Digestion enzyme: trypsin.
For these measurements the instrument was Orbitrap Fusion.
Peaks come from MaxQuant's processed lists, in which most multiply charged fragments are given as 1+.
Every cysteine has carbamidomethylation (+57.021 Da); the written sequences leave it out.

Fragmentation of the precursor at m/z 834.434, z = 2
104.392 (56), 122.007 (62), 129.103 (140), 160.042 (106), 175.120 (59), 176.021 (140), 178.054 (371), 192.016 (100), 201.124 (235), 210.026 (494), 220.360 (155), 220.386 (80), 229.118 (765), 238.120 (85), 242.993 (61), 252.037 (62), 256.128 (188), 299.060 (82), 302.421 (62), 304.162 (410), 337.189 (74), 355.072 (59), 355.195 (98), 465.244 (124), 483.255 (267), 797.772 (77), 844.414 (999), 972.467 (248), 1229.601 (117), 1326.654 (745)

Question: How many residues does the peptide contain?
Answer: It contains 15 residues.

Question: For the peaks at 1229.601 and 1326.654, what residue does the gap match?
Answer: The spacing comes out at 97.053. That corresponds to proline (P), residue mass 97.053.

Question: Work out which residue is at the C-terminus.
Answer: Arginine, R.

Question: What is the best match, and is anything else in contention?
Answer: VELPGTVQPSQLDER
Estimated confidence: 0.99

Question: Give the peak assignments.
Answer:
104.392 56 unassigned
122.007 62 unassigned
129.103 140 unassigned
160.042 106 unassigned
175.120 59 y(1)
176.021 140 unassigned
178.054 371 unassigned
192.016 100 unassigned
201.124 235 a(2)
210.026 494 unassigned
220.360 155 unassigned
220.386 80 unassigned
229.118 765 b(2)
238.120 85 int(PGT-H2O)
242.993 61 unassigned
252.037 62 unassigned
256.128 188 int(PGT)
299.060 82 unassigned
302.421 62 unassigned
304.162 410 y(2)
337.189 74 unassigned
355.072 59 unassigned
355.195 98 int(PGTV)
465.244 124 unassigned
483.255 267 int(PGTVQ)
797.772 77 unassigned
844.414 999 y(7)
972.467 248 y(8)
1229.601 117 y(11)
1326.654 745 y(12)

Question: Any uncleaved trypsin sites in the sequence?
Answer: None were missed.

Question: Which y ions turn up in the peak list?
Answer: y1, y2, y7, y8, y11 and y12.

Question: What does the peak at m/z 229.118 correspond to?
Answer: m/z 229.118 represents b(2), namely the first 2 residues (VE), charge 1+.